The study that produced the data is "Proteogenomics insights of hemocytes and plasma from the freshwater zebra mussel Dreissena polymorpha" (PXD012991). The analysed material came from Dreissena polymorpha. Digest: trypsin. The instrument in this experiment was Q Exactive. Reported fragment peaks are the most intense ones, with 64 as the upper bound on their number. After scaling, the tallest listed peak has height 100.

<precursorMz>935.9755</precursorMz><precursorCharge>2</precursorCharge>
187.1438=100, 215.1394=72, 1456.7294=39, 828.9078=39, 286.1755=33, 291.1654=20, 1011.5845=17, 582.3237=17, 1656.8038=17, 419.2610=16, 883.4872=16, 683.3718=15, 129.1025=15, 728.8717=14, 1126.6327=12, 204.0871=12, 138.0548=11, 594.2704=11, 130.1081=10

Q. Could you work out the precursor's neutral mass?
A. It is 1869.936 Da, since (m/z − 1.00728) × 2 gives that value.

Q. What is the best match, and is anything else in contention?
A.
- TLAEGSADDKSLTYKGSK	0.99

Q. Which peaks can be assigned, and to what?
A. 291.1654 y3+, 419.2610 y4+, 582.3237 y5+, 683.3718 y6+, 883.4872 y8+, 1011.5845 y9+, 1456.7294 y14+, 728.8717 y14++, 1656.8038 y16+, 828.9078 y16++, 215.1394 b2+, 286.1755 b3+, 129.1025 y1-H2O+, 187.1438 a2+